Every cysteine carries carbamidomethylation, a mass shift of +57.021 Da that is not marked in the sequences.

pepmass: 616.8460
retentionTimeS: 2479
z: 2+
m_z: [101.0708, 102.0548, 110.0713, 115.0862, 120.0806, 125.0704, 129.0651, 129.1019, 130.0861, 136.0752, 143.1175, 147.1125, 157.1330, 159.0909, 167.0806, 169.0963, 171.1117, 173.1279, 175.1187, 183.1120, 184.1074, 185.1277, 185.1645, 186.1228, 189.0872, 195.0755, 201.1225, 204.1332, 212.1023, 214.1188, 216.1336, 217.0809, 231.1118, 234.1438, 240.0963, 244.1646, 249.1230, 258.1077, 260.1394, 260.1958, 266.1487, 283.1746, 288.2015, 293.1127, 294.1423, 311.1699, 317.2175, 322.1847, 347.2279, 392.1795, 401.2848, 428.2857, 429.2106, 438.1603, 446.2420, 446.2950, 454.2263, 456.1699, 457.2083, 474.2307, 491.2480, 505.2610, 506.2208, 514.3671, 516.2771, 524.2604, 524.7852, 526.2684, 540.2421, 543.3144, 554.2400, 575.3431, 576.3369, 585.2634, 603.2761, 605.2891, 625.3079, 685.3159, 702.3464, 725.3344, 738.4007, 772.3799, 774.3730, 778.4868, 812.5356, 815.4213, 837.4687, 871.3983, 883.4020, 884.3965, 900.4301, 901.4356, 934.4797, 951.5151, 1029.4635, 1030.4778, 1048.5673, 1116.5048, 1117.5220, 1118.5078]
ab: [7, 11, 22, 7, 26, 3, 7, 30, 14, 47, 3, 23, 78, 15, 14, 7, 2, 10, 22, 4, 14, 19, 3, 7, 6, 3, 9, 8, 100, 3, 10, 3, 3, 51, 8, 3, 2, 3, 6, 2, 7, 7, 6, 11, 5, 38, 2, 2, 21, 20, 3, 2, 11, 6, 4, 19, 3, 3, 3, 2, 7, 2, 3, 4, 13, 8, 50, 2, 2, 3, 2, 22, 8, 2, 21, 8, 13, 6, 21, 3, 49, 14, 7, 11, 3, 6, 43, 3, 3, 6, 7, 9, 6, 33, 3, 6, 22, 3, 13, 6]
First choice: ALPNVYEVISK
Est. probability: 99%
Monoisotopic mass: 1231.6812 Da; Explained intensity: 67%; Bond coverage: 9 of 10; Taxon: Homo sapiens; Neutral mass: 1231.677 Da; Residues the ladder does not order: A1-L2
Peak assignments: 102.0548 Imm-E, 129.1019 y1-H2O, 130.0861 y1-NH3, 136.0752 Imm-Y, 147.1125 y1, 157.1330 a2, 173.1279 internal IS-CO, 183.1120 internal IS-H2O, 184.1074 internal PN-CO, 185.1277 b2, 186.1228 internal NV-CO, 201.1225 internal IS, 212.1023 internal PN, 214.1188 internal NV, 216.1336 y2-H2O, 234.1438 y2, 293.1127 internal YE, 311.1699 internal PNV, 347.2279 y3, 392.1795 internal VYE, 428.2857 y4-H2O, 446.2950 y4, 474.2307 internal PNVY, 491.2480 internal VYEV, 505.2610 internal YEVI, 506.2208 internal NVYE, 516.2771 y9-NH3++, 524.7852 y9++, 575.3431 y5, 603.2761 internal PNVYE, 702.3464 internal PNVYEV, 738.4007 y6, 837.4687 y7, 934.4797 y8-NH3, 951.5151 y8, 1048.5673 y9

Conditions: The sample was taken from Homo sapiens. Sample conditions: run type: fraction series; strain: HCCLM3; material: cells; health: hepatocellular carcinoma; method: Q Exactive, data-dependent LC-MS/MS. Peptides were fragmented with HCD.